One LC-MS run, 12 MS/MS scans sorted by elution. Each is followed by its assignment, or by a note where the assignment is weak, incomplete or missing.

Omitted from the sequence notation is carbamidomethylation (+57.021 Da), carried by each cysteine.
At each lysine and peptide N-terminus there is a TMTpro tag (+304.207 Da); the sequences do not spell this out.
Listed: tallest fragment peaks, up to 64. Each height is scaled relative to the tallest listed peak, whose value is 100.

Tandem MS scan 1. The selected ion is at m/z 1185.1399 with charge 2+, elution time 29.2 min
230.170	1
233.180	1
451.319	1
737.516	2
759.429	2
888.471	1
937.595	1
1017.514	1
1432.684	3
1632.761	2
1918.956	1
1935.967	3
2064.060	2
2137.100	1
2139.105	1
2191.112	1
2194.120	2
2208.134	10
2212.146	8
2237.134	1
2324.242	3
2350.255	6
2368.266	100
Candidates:
- KAEGAGTEEEGTQK and a sodium ion in place of a proton (+21.982 Da), position not fixed by the fragments (prob. 0.40)
Ions assigned: 451.319 [y1] | 737.516 [b1] | 888.471 [y5] | 937.595 [b3] | 1017.514 [y6] | 1432.684 [y11] | 1632.761 [y13] | 1918.956 [b13]

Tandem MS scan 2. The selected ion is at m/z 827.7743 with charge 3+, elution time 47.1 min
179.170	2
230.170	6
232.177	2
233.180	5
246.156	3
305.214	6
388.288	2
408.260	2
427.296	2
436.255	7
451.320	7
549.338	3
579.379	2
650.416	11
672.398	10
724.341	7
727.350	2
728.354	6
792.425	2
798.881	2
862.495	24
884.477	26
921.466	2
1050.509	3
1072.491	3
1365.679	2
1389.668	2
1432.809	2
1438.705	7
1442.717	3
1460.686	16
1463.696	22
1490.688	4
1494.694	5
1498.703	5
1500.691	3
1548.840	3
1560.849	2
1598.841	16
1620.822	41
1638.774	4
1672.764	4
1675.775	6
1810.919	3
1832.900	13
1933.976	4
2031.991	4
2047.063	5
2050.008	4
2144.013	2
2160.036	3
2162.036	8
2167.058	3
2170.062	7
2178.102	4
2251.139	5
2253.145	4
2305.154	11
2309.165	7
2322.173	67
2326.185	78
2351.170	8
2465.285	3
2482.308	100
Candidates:
- MLGGEEEKDPDAQK plus a sodium ion in place of a proton (+21.982 Da), site not determined (prob. 0.40)
Ions assigned: 305.214 [intact tag] | 408.260 [a1] | 436.255 [b1] | 451.320 [y1] | 549.338 [b2] | 579.379 [y2] | 650.416 [y3] | 792.425 [b5] | 884.477 [y5] | 921.466 [b6] | 1050.509 [b7] | 1560.849 [y8]

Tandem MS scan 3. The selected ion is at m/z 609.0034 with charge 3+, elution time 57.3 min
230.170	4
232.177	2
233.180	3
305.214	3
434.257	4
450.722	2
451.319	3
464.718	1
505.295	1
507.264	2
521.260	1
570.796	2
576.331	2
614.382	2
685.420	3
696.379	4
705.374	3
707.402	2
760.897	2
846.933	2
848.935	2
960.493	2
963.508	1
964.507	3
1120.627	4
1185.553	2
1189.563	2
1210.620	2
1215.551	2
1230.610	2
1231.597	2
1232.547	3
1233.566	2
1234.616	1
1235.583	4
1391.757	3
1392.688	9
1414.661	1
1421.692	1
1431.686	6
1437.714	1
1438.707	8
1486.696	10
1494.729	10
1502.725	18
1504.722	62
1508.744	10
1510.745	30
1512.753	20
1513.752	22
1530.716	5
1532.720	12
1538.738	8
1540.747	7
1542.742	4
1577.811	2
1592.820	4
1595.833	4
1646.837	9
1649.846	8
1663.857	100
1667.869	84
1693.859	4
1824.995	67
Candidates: not identified

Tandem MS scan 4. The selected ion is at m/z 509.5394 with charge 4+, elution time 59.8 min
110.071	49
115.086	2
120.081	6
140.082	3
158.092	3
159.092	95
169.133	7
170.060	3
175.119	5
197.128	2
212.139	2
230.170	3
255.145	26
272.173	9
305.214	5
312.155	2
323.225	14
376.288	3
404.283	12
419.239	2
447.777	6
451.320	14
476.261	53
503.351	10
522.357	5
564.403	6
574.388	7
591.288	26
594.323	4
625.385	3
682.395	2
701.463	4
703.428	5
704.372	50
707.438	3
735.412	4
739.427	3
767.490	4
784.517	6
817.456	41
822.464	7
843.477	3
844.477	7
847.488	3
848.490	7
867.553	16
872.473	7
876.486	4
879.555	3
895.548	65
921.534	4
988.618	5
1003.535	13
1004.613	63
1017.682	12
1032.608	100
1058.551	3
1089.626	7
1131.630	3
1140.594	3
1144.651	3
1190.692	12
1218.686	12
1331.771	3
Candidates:
- VVAEEAWENHLK via the M+2 peak (prob. 0.80)
Ions assigned: 110.071 [H immonium] | 159.092 [W immonium] | 305.214 [intact tag] | 376.288 [a1] | 404.283 [b1] | 451.320 [y1] | 503.351 [b2] | 564.403 [y2] | 574.388 [b3] | 701.463 [y3] | 703.428 [b4]

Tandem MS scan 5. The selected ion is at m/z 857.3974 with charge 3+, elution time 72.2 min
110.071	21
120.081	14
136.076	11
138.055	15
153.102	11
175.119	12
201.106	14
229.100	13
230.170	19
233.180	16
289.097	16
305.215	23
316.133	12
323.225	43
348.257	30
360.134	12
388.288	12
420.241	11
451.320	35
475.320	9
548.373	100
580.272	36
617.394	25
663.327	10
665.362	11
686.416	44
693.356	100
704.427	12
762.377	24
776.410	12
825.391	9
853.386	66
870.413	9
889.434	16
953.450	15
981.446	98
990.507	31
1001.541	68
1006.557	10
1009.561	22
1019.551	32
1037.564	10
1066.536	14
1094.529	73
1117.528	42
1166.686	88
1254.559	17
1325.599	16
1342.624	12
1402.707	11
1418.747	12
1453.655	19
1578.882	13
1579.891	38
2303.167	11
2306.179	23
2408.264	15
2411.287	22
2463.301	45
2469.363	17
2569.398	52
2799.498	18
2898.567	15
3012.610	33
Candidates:
- DCLCQLCAQPMSSS[Phospho]PK (prob. 0.95)
Ions assigned: 201.106 [int PM-CO] | 229.100 [int PM] | 289.097 [int CQ] | 305.215 [intact tag] | 316.133 [int PMS] | 360.134 [int CAQ] | 420.241 [b1] | 451.320 [y1] | 548.373 [y2] | 580.272 [b2] | 617.394 [y3-H3PO4] | 665.362 [a3] | 693.356 [b3] | 704.427 [y4-H3PO4] | 825.391 [a4] | 853.386 [b4] | 889.434 [y5] | 953.450 [a5] | 981.446 [b5] | 1019.551 [y7-H3PO4] | 1066.536 [a6] | 1094.529 [b6] | 1117.528 [y7] | 1254.559 [b7] | 1325.599 [b8] | 1453.655 [b9]

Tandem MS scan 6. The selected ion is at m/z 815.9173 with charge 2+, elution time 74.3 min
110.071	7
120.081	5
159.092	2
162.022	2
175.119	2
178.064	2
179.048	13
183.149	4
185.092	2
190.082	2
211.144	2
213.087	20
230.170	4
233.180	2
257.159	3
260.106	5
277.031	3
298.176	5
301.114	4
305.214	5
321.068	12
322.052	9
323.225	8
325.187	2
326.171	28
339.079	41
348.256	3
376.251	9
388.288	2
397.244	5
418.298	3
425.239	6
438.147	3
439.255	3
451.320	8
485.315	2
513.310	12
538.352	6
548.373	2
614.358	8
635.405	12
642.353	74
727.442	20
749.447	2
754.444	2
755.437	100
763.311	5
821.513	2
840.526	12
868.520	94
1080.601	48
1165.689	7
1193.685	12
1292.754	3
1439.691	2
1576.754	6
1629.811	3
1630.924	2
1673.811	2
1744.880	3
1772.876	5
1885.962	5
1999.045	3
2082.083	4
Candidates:
- AHEILPDLVCC (prob. 0.99)
Ions assigned: 110.071 [H immonium] | 179.048 [y1] | 183.149 [int LP-CO] | 185.092 [int PD-CO] | 211.144 [int LP] | 213.087 [int PD] | 260.106 [int VC] | 305.214 [intact tag] | 321.068 [y2-H2O] | 326.171 [int LPD] | 339.079 [y2] | 348.256 [a1] | 376.251 [b1] | 425.239 [int PDLV] | 438.147 [y3] | 439.255 [int ILPD] | 485.315 [a2] | 513.310 [b2] | 614.358 [a3] | 642.353 [b3] | 727.442 [a4] | 755.437 [b4] | 763.311 [y6] | 840.526 [a5] | 868.520 [b5] | 1080.601 [b7] | 1165.689 [a8] | 1193.685 [b8] | 1292.754 [b9]

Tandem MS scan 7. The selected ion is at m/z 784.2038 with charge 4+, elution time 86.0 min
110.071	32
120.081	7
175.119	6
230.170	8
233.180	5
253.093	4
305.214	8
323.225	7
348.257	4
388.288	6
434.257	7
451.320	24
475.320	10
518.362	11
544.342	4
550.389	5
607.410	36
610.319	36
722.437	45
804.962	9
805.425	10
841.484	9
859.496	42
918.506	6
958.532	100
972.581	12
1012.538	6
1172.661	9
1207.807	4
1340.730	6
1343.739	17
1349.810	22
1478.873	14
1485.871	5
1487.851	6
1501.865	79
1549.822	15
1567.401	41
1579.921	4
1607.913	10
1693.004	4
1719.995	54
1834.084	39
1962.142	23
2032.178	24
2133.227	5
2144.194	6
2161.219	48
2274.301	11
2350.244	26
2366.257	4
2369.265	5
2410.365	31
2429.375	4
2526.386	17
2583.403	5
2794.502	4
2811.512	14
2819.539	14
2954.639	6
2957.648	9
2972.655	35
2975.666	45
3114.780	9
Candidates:
- EIEELKQELIQAEIHN[Deamidated]GVK (prob. 0.99)
Ions assigned: 110.071 [H immonium] | 305.214 [intact tag] | 434.257 [b1] | 451.320 [y1] | 550.389 [y2] | 607.410 [y3] | 722.437 [y4] | 805.425 [b4] | 859.496 [y5] | 918.506 [b5] | 972.581 [y6] | 1172.661 [y8] | 1478.873 [b7] | 1567.401 [precursor 2+] | 1579.921 [a8] | 1607.913 [b8] | 1834.084 [b10] | 1962.142 [b11] | 2144.194 [b13-H2O]

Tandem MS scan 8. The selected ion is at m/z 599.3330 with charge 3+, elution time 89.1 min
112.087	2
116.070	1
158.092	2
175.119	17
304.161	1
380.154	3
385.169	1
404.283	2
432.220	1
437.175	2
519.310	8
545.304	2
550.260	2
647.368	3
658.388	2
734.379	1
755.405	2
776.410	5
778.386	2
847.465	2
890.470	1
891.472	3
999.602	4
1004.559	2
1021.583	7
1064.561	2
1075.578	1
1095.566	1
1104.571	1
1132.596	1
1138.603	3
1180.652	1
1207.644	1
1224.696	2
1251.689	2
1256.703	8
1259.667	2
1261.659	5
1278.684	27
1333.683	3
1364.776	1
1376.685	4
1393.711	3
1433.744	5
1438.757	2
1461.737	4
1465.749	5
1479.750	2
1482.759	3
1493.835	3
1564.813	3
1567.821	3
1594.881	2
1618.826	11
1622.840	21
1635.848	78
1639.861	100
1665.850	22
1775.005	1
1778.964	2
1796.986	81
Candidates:
- VDQEIINIIQER plus a sodium ion in place of a proton (+21.982 Da), site not determined (prob. 0.40)
Ions assigned: 112.087 [R-NH3 immonium] | 158.092 [y1-NH3] | 175.119 [y1] | 304.161 [y2] | 404.283 [b1] | 432.220 [y3] | 519.310 [b2] | 545.304 [y4] | 647.368 [b3] | 658.388 [y5] | 755.405 [y6-NH3] | 1132.596 [y9-NH3] | 1138.603 [b7] | 1251.689 [b8] | 1259.667 [y10-H2O] | 1364.776 [b9]

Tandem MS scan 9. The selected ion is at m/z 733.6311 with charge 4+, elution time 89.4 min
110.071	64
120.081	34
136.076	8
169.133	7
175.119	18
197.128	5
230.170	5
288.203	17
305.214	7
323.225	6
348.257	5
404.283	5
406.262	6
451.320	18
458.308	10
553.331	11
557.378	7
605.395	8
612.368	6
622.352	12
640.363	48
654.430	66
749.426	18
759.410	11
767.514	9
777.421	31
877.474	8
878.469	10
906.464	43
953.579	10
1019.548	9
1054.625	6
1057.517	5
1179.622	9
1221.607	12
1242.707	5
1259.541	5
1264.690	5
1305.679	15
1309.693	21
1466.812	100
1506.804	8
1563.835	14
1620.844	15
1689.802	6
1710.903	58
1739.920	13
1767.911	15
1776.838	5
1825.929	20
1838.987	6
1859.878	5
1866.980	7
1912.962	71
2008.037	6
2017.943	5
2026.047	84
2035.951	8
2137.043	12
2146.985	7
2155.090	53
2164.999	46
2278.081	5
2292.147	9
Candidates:
- TFSHELSDFGLESTTGEIPVVAIR, carrying a sodium ion in place of a proton (+21.982 Da) at an undetermined site (prob. 0.90)
Ions assigned: 110.071 [H immonium] | 120.081 [F immonium] | 169.133 [int PV-CO] | 175.119 [y1] | 197.128 [int PV] | 288.203 [y2] | 305.214 [intact tag] | 406.262 [b1] | 458.308 [y4] | 553.331 [b2] | 557.378 [y5] | 612.368 [a3] | 622.352 [b3-H2O] | 640.363 [b3] | 654.430 [y6] | 749.426 [a4] | 759.410 [b4-H2O] | 767.514 [y7] | 777.421 [b4] | 878.469 [a5] | 906.464 [b5] | 953.579 [y9] | 1019.548 [b6] | 1054.625 [y10] | 1221.607 [b8] | 1242.707 [y12] | 1506.804 [y14] | 1563.835 [y15] | 1689.802 [b12] | 1710.903 [y16] | 1776.838 [b13] | 1825.929 [y17] | 1859.878 [b14-H2O] | 1912.962 [y18] | 2008.037 [y19-H2O] | 2017.943 [b16-H2O] | 2026.047 [y19] | 2035.951 [b16] | 2146.985 [b17-H2O] | 2155.090 [y20] | 2164.999 [b17] | 2278.081 [b18] | 2292.147 [y21]

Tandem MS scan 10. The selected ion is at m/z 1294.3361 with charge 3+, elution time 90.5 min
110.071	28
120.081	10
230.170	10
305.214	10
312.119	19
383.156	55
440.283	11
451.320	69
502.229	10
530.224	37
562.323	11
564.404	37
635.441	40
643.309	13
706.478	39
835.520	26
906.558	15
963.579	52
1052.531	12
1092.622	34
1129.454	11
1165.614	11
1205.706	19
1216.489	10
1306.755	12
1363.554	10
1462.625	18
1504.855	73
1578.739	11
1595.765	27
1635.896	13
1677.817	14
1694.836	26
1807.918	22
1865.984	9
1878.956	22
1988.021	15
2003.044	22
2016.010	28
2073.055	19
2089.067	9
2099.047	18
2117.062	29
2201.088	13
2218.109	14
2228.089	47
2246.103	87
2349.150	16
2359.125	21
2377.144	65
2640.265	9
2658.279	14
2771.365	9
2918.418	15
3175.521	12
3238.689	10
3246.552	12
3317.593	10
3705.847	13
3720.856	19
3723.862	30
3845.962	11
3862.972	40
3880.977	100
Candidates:
- QAEAFLN[Ammonia-loss]NQEYVLAHTEMPTTLEGAEAAIK (prob. 0.25)
- QAEAFLNN[Ammonia-loss]QEYVLAHTEMPTTLEGAEAAIK (prob. 0.25)
- Q[Ammonia-loss]AEAFLNNQEYVLAHTEMPTTLEGAEAAIK (prob. 0.10)
- QAEAFLNNQ[Ammonia-loss]EYVLAHTEMPTTLEGAEAAIK (prob. 0.10)
The site of the modification is ambiguous.
Ions assigned (top candidate): 110.071 [H immonium] | 120.081 [F immonium] | 305.214 [intact tag] | 451.320 [y1] | 564.404 [y2] | 635.441 [y3] | 706.478 [y4] | 835.520 [y5] | 906.558 [y6] | 963.579 [y7] | 1092.622 [y8] | 1205.706 [y9] | 1306.755 [y10] | 1504.855 [y12] | 1578.739 [b11-NH3] | 1595.765 [b11] | 1635.896 [y13] | 1677.817 [b12-NH3] | 1694.836 [b12] | 1807.918 [b13] | 1865.984 [y15] | 1878.956 [b14] | 1988.021 [a15] | 2003.044 [y16] | 2016.010 [b15] | 2089.067 [a16] | 2099.047 [b16-H2O] | 2117.062 [b16] | 2218.109 [a17] | 2228.089 [b17-H2O] | 2246.103 [b17] | 2349.150 [a18] | 2359.125 [b18-H2O] | 2377.144 [b18] | 2658.279 [b21-H2O] | 2771.365 [b22-H2O] | 2918.418 [b23] | 3175.521 [b26] | 3246.552 [b27] | 3317.593 [b28] | 3880.977 [precursor]

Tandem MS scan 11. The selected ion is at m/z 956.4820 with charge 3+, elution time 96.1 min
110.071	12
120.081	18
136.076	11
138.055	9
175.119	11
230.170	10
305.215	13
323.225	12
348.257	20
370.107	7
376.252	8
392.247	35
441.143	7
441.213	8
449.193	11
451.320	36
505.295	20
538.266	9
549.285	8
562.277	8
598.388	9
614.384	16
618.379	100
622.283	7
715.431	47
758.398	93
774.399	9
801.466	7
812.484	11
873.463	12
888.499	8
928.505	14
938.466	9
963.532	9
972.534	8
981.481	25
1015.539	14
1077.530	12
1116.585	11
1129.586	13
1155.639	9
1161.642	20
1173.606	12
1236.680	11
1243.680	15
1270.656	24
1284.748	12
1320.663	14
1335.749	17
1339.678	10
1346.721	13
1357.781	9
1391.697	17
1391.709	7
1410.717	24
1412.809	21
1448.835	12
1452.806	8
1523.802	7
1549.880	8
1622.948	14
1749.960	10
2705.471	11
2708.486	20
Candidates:
- EDPQVVDATEN[Deamidated]SNSIMSFFK (prob. 0.40)
- EDPQVVDATENSN[Deamidated]SIMSFFK (prob. 0.35)
Ions assigned (top candidate): 120.081 [F immonium] | 305.215 [intact tag] | 451.320 [y1] | 549.285 [b2] | 598.388 [y2] | 774.399 [b4] | 873.463 [b5] | 963.532 [y5] | 972.534 [b6] | 1346.721 [y9-H2O]

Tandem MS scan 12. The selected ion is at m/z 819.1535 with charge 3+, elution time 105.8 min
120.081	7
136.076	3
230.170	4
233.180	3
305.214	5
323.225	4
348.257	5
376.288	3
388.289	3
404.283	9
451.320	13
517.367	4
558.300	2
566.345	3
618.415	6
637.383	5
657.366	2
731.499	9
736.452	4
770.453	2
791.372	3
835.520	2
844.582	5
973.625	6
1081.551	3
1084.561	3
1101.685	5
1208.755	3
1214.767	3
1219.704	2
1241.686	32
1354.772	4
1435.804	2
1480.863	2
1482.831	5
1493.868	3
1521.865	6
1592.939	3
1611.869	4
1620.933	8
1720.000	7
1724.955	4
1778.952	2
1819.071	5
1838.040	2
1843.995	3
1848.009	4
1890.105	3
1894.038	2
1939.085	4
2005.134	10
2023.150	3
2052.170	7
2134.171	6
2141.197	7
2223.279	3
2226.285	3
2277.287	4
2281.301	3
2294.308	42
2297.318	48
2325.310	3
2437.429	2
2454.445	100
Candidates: unassigned

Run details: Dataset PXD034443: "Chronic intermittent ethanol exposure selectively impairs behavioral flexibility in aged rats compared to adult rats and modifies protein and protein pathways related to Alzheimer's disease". Sample species: Rattus norvegicus. Young adult (8 weeks) and aged (70 weeks) rats received ethanol or water by gavage every other day ten times, then were tested for spatial memory and behavioral flexibility. Hippocampal proteomes and phosphoproteomes were compared between ethanol- and water-treated rats within each age group using TMTpro multiplexing, with one plex per age group fractionated into many runs. The sample: material: hippocampus; time: aged (70 weeks old at start); tmt mix: ethanol gavage and water gavage rats; fraction: 22. Proteins were cut into peptides with trypsin. Spectra from Q Exactive HF.